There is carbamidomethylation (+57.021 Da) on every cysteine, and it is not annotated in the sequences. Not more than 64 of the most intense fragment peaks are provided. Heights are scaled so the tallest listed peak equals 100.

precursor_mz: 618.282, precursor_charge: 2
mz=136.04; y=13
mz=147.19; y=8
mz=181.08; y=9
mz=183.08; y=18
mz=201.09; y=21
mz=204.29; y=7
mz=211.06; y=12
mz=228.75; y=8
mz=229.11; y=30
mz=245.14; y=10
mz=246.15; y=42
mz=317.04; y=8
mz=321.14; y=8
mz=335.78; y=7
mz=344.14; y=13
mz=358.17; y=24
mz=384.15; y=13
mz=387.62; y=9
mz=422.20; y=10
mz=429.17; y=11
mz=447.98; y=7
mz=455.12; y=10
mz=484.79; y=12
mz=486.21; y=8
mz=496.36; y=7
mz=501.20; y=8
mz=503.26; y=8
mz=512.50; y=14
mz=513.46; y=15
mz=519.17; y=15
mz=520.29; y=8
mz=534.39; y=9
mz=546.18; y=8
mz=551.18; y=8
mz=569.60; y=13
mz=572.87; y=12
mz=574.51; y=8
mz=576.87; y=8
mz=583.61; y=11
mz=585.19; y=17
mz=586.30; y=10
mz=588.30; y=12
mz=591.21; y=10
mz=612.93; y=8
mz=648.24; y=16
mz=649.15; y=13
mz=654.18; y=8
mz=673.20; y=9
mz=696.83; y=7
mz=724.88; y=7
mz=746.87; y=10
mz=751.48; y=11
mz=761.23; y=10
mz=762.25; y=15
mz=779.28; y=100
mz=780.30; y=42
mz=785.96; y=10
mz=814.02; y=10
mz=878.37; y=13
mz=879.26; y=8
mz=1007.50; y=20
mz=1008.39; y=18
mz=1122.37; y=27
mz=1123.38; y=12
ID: IDEVMESADAR
Conf.: 99%
Runners-up: none found
Calculated mass: 1234.5500 Da
Matched intensity: 50%
Backbone bonds with an ion: 7 of 10
Protein: SSU ribosomal protein S1P (Tery_2502, Q111W5)
Precursor neutral mass: 1234.549 Da
Order not shown by the fragments: S7-D9, A10-R11
Assignments: 201.09 -> a2+ | 211.06 -> b2-H2O+ | 229.11 -> b2+ | 246.15 -> y2+ | 344.14 -> y3-NH3+ | 358.17 -> b3+ | 429.17 -> a4+ | 501.20 -> y5-H2O+ | 519.17 -> y5+ | 588.30 -> b5+ | 648.24 -> y6+ | 762.25 -> y7-NH3+ | 779.28 -> y7+ | 780.30 -> y7+ M+1 | 878.37 -> y8+ | 879.26 -> y8+ M+1 | 1007.50 -> y9+ | 1122.37 -> y10+ | 1123.38 -> y10+ M+1

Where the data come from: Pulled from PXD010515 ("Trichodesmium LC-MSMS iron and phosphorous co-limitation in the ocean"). Taxonomy: Trichodesmium erythraeum IMS101. The sample: strain: IMS101. The digest was prepared with trypsin. Mass spectrometer used: Orbitrap Fusion. Fragment masses are of low resolution, good to about 0.5 m/z.